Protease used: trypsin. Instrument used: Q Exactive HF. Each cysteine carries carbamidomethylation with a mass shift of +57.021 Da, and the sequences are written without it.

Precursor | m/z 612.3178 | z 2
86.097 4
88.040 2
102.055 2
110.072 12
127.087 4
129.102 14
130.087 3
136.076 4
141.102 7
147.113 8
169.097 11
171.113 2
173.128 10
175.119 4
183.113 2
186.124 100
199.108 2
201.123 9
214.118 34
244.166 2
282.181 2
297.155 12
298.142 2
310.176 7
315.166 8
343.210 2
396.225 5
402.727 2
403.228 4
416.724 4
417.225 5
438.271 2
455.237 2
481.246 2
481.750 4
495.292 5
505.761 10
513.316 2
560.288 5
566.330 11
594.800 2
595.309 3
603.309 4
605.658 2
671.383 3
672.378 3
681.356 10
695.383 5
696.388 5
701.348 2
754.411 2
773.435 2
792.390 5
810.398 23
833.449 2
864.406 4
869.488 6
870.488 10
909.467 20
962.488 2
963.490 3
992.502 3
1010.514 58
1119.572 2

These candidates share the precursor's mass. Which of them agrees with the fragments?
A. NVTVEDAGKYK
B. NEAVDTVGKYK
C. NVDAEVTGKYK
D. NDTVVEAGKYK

(A)
How many b and y ions match? 13 for A, 4 for B, 7 for C and 6 for D.

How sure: 99%
Assigned peaks:
147.113	y1
310.176	y2
438.271	y3
495.292	y4
566.330	y5
681.356	y6
810.398	y7
909.467	y8
455.237	y8++
1010.514	y9
505.761	y9++
214.118	b2
315.166	b3
129.102	y1-H2O
130.087	y1-NH3
792.390	y7-H2O
992.502	y9-H2O
297.155	b3-H2O
298.142	b3-NH3
396.225	b4-H2O
186.124	a2
603.309	prec-H2O++
173.128	internal VT-CO
183.113	internal VT-H2O
201.123	internal VT
88.040	imm. D
102.055	imm. E
136.076	imm. Y